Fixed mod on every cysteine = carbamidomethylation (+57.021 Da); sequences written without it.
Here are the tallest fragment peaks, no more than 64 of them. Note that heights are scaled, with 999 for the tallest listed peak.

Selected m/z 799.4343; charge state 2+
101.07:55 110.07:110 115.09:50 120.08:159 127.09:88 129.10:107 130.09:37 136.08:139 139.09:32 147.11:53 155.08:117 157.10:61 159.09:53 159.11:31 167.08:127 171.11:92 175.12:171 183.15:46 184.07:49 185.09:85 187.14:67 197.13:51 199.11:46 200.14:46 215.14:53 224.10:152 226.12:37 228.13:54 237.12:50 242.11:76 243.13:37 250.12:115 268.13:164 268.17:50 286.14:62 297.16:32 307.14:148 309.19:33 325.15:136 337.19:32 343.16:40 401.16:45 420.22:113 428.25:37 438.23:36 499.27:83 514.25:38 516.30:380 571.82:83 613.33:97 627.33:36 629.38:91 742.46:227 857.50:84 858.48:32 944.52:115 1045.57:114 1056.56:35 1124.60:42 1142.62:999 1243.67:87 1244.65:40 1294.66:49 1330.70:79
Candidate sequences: {"IGPSTPTSDLLPMLR": "very high"}
Molecular formula: C70H120N18O22S
Calculated monoisotopic mass: 1596.8545 Da
Mass error: -0.3 ppm
Observed mass: 1596.854 Da
Matched peaks: 127.09 (int GP-CO) | 155.08 (int GP) | 157.10 (int PS-CO) | 167.08 (int PS-H2O) | 171.11 (b2) | 175.12 (y1) | 185.09 (int PS) | 199.11 (int TP) | 224.10 (int GPS-H2O) | 242.11 (int GPS) | 268.13 (int PST-H2O) | 268.17 (b3) | 286.14 (int PST) | 337.19 (b4-H2O) | 343.16 (int GPST) | 401.16 (int PTSD) | 438.23 (b5-H2O) | 499.27 (y4-NH3) | 514.25 (int PTSDL) | 516.30 (y4) | 571.82 (y10^2) | 613.33 (y11-H2O^2) | 627.33 (int PTSDLL) | 629.38 (y5) | 742.46 (y6) | 857.50 (y7) | 944.52 (y8) | 1045.57 (y9) | 1142.62 (y10) | 1243.67 (y11) | 1330.70 (y12)

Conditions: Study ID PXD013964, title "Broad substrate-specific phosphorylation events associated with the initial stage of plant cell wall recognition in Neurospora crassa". Source species: Neurospora crassa. Sample conditions: strain: FGSC 2489; genotype: wild type; medium: Vogel's salts, pre-grown on 2% sucrose; treatment: glucomannodextrins; dose: 2 mM; time: 2 minute. The protein sample was treated with trypsin for digestion. Spectra were acquired on Q Exactive.